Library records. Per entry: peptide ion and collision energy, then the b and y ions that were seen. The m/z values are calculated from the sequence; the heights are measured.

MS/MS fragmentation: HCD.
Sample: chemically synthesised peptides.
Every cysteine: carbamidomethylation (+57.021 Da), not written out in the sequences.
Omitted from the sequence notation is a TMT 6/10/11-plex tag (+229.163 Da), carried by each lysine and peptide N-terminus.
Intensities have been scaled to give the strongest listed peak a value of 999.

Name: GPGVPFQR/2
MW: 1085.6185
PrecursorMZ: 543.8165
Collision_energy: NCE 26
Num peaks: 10
175.119 430 y1
287.192 230 b1
303.178 30 y2
400.724 50 y7 2+
441.266 50 b3
540.334 999 b4
547.299 230 y4
784.456 220 b6
800.441 230 y7
912.514 340 b7

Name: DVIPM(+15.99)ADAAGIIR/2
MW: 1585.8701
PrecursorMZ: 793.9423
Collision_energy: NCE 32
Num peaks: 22
175.119 170 y1
288.203 20 y2
345.197 320 b1
444.266 629 b2
458.309 20 y4
515.771 40 y10 2+
529.346 270 y5
557.350 999 b3
600.383 609 y6
654.402 20 b4
715.410 30 y7
786.447 210 y8
801.438 20 b5
987.502 110 b7
1030.535 350 y10
1058.539 10 b8
1129.576 10 b9
1143.619 60 y11
1186.598 30 b10
1242.688 40 y12
1299.682 20 b11
1412.766 20 b12

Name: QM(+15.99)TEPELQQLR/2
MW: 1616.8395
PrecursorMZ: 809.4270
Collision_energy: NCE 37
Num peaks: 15
175.119 899 y1
288.203 120 y2
358.229 989 b1
416.262 120 y3
505.264 90 b2
544.320 90 y4
606.312 70 b3
657.404 519 y5
786.447 40 y6
883.500 999 y7
961.450 150 b6
1012.542 480 y8
1074.534 60 b7
1113.590 250 y9
1202.592 30 b8

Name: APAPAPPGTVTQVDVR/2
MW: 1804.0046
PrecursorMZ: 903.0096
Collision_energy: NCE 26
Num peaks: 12
175.119 91 y1
274.187 999 y2
301.207 999 b1
469.297 454 b3
584.820 363 y11 2+
637.387 454 b5
668.865 91 y13 2+
752.910 363 y15 2+
1168.632 272 y11
1336.722 182 y13
1504.812 363 y15
1531.832 272 b14

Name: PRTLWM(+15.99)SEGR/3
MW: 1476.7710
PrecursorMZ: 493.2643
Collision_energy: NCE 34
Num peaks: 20
175.119 310 y1
224.611 10 y4 2+
232.140 999 y2
242.166 190 b2 2+
292.690 140 b3 2+
327.223 30 b1
349.232 120 b4 2+
361.183 120 y3
391.169 60 y6 2+
442.271 220 b5 2+
448.215 470 y4
515.789 130 b6 2+
559.305 70 b7 2+
595.250 190 y5
623.826 290 b8 2+
652.337 140 b9 2+
697.456 40 b4
781.330 70 y6
883.535 30 b5
894.414 20 y7

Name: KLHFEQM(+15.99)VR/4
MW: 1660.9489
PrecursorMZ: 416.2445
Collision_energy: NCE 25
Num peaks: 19
175.119 60 y1
274.187 40 y2
279.862 80 b3 3+
294.218 10 b1 2+
328.885 80 b4 3+
350.760 130 b2 2+
371.899 250 b5 3+
413.200 70 y6 2+
414.585 90 b6 3+
419.289 999 b3 2+
421.223 60 y3
463.597 20 b7 3+
492.823 90 b4 2+
549.281 190 y4
557.345 130 b5 2+
621.374 30 b6 2+
678.324 110 y5
700.512 10 b2
825.392 20 y6

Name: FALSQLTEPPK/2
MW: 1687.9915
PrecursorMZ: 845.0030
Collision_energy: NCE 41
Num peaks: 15
376.276 929 y1
377.239 629 b1
448.276 839 b2
473.328 649 y2
561.360 480 b3
570.381 999 y3
648.392 330 b4
699.424 40 y4
776.450 390 b5
800.472 50 y5
889.534 170 b6
913.556 20 y6
990.582 100 b7
1119.625 60 b8
1128.646 10 y8

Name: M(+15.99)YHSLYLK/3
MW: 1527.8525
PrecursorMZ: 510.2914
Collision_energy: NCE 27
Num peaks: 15
326.715 80 y3 2+
339.168 340 b3 2+
376.276 699 y1
382.684 869 b4 2+
439.226 509 b5 2+
489.360 789 y2
495.303 80 y6 2+
520.757 480 b6 2+
540.269 70 b2
577.299 80 b7 2+
652.423 999 y3
677.328 120 b3
764.360 50 b4
765.507 260 y4
852.539 180 y5

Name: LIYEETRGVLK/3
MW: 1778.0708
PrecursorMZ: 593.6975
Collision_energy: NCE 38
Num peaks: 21
343.254 260 b1
376.276 280 y1
401.279 20 y5 2+
451.803 999 y6 2+
456.338 230 b2
489.360 300 y2
516.324 170 y7 2+
567.821 130 b7 2+
580.845 30 y8 2+
588.428 50 y3
596.332 20 b8 2+
619.402 140 b3
645.450 340 y4
645.866 40 b9 2+
662.377 160 y9 2+
702.408 40 b10 2+
718.919 270 y10 2+
748.444 280 b4
877.487 280 b5
978.535 30 b6
1031.641 10 y7

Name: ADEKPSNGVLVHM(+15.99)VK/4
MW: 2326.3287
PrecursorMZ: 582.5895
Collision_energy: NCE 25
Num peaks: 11
376.276 200 y1
380.223 599 y4 2+
475.344 400 y2
569.326 599 b12 3+
618.338 400 b13 3+
622.380 400 y3
638.041 200 y13 3+
678.880 400 b9 2+
735.422 599 b10 2+
759.438 200 y4
784.956 999 b11 2+

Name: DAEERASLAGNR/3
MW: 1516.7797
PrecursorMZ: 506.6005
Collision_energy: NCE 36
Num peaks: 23
175.119 300 y1
265.656 10 y5 2+
289.162 20 y2
345.197 180 b1
346.183 120 y3
415.714 220 b5 2+
416.234 180 b2
417.220 320 y4
422.741 260 y8 2+
451.232 20 b6 2+
487.262 999 y9 2+
494.749 80 b7 2+
530.305 150 y5
545.277 619 b3
551.291 160 b8 2+
551.784 90 y10 2+
586.809 180 b9 2+
587.302 500 y11 2+
615.320 210 b10 2+
617.337 230 y6
672.341 300 b11 2+
674.319 160 b4
688.374 260 y7

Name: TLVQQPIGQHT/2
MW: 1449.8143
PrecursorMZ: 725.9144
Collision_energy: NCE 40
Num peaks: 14
257.124 799 y2
331.218 529 b1
385.183 10 y3
442.204 110 y4
444.302 959 b2
543.370 999 b3
555.289 10 y5
652.341 70 y6
671.429 719 b4
799.488 659 b5
896.540 30 b6
1009.624 40 b7
1066.646 40 b8
1194.704 20 b9